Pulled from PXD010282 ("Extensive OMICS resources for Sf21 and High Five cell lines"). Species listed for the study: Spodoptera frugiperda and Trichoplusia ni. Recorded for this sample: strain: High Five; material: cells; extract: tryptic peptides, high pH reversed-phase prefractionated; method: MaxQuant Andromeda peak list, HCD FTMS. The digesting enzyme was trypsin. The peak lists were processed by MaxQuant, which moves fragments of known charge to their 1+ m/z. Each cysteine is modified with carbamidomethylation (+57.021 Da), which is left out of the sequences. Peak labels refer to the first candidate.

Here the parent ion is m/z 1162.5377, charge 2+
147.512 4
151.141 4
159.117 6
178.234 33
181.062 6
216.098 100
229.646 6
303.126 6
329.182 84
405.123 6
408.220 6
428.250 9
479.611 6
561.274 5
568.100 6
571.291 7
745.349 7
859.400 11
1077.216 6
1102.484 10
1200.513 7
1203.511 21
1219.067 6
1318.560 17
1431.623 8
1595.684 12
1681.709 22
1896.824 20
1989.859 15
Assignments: 216.098 (b2); 329.182 (b3); 408.220 (y3); 428.250 (b4); 571.291 (y4); 745.349 (y6); 859.400 (y7); 1102.484 (y9); 1203.511 (y10); 1318.560 (y11); 1431.623 (y12); 1681.709 (y14); 1896.824 (y16)
Proposed peptides:
1. SQLVSQSYLDTNENSSYNFK: very high
PTMs: none
Molecular formula: C100H150N26O38
Calculated mass: 2323.0604 Da
Precursor error: +0.2 ppm
Intensity explained: 71%
Bonds covered: 12 of 19
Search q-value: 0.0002
From protein: Upstream stimulatory factor 2 isoform X1 (LOC113495652, A0A7E5VPP0)
Residues: 40-59
Precursor neutral mass: 2323.061 Da